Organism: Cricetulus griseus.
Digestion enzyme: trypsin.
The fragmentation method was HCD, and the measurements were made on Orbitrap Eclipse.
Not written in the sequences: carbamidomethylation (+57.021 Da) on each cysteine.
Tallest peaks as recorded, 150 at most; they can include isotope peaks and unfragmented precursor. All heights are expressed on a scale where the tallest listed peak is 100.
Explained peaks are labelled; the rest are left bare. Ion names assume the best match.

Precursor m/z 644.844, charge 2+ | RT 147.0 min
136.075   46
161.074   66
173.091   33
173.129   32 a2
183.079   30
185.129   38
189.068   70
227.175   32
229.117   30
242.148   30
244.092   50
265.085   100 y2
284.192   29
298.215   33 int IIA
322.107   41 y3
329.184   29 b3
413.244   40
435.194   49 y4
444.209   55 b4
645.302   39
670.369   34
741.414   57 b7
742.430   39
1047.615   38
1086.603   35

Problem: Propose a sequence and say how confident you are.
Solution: SLQDIIAILGMD
Probability: 0.99
Runners-up: none close